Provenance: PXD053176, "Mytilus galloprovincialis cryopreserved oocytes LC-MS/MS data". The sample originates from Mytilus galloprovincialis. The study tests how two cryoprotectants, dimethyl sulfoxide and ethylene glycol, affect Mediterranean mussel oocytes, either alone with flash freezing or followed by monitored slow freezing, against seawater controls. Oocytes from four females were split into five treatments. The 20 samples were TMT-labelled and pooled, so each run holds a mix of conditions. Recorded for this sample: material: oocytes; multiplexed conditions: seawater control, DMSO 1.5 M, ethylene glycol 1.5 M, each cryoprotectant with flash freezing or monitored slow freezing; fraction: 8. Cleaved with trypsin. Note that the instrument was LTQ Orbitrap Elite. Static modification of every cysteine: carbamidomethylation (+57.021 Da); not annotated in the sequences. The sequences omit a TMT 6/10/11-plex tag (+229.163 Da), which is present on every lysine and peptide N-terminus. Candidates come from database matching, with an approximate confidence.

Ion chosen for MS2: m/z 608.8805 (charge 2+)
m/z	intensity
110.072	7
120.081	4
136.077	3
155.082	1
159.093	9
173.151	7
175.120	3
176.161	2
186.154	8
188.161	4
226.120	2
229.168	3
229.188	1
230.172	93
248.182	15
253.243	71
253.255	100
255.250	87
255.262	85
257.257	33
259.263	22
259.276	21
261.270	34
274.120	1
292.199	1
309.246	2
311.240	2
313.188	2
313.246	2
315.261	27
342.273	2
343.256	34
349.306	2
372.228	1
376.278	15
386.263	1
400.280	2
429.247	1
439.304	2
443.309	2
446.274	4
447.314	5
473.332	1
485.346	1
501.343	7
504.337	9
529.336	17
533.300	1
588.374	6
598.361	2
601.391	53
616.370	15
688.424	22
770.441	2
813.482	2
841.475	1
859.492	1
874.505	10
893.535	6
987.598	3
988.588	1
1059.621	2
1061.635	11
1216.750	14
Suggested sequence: LWSPGAK
Conf.: high, 99%
PTMs: only the fixed ones | Molecular formula: C52[13C]8H95N11[15N]2O13 | Calculated monoisotopic mass: 1215.7381 Da | Precursor error: +6.8 ppm | Share of listed intensity explained: 38% | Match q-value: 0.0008 | Protein match: Striatin 1/3/4 (MGAL_10B040147, A0A8B6GH05) | Species: Mytilus galloprovincialis
Matched peaks:
* 159.093 = imm W
* 226.120 = int(PGA)
* 230.172 = whole tag
* 315.261 = a1
* 343.256 = b1
* 376.278 = y1
* 429.247 = y6-NH3++
* 447.314 = y2
* 501.343 = a2
* 504.337 = y3
* 529.336 = b2
* 588.374 = a3
* 598.361 = b3-H2O
* 601.391 = y4
* 616.370 = b3
* 688.424 = y5
* 770.441 = b5
* 813.482 = a6
* 841.475 = b6
* 874.505 = y6
* 1216.750 = parent